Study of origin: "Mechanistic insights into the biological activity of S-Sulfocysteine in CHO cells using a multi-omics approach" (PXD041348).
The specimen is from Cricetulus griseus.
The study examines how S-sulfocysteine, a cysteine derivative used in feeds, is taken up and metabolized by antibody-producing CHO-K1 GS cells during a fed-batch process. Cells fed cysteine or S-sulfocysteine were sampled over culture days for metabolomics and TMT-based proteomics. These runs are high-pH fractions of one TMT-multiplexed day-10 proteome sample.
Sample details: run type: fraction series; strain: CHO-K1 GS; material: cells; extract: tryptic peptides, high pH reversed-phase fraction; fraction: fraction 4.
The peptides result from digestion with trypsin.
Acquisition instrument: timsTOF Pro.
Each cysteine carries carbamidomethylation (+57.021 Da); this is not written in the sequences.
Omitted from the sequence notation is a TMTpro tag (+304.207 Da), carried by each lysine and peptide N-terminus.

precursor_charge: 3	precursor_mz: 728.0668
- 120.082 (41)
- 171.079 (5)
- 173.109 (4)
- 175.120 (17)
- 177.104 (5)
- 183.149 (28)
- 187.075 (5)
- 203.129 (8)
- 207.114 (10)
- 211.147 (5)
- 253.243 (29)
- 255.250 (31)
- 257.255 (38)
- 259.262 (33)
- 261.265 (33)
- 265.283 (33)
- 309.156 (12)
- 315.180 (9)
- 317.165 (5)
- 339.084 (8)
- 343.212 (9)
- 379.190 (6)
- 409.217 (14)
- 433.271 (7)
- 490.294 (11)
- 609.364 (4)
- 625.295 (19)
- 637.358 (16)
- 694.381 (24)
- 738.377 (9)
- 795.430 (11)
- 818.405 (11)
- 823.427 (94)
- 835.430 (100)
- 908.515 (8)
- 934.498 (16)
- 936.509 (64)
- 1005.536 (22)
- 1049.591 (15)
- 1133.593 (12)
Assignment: QGFGELLQAVPLTDSFR 99%
Modified residues: only the fixed ones | Elemental formula: C93[13C]7H157N23[15N]2O29 | Error: +1.4 ppm | Share of listed intensity explained: 62% | Bond coverage: 14 of 16 | Protein: DNA repair nuclease/redox regulator APEX1 (APE, Q9Z2J2) | Location: 237-253 | Taxon: Cricetulus griseus | Stretches of unproven order: T13-D14, S15-F16
Annotated peaks: 175.120 -> y1 | 409.217 -> y3 | 625.295 -> y5 | 738.377 -> y6 | 835.430 -> y7 | 934.498 -> y8 | 1005.536 -> y9 | 1133.593 -> y10 | 433.271 -> b1 | 490.294 -> b2 | 637.358 -> b3 | 694.381 -> b4 | 823.427 -> b5 | 936.509 -> b6 | 1049.591 -> b7 | 818.405 -> y7-NH3 | 609.364 -> a3 | 795.430 -> a5 | 908.515 -> a6 | 120.082 -> imm. F